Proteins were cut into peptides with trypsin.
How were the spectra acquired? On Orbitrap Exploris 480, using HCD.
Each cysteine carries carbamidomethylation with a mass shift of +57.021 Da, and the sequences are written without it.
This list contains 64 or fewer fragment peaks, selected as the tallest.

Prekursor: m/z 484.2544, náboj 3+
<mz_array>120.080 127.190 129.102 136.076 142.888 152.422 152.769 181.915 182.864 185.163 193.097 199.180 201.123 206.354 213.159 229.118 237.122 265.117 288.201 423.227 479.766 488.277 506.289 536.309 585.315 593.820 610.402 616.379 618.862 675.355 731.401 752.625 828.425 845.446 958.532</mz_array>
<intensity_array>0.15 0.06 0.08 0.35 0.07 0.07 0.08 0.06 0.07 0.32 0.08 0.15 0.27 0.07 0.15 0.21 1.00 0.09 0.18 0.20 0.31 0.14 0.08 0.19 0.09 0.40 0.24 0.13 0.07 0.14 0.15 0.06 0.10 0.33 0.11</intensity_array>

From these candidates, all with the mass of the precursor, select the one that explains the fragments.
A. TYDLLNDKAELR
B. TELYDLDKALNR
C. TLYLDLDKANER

Option: A; peptide: TYDLLNDKAELR.

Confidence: 99%
Peaks accounted for: 288.201 = y2; 488.277 = y4; 616.379 = y5; 731.401 = y6; 845.446 = y7; 423.227 = y7++; 958.532 = y8; 479.766 = y8++; 536.309 = y9++; 593.820 = y10++; 675.355 = y11++; 265.117 = b2; 828.425 = y7-NH3; 585.315 = y10-NH3++; 237.122 = a2; 201.123 = internal-DL-CO; 229.118 = internal-DL; 136.076 = immonium Y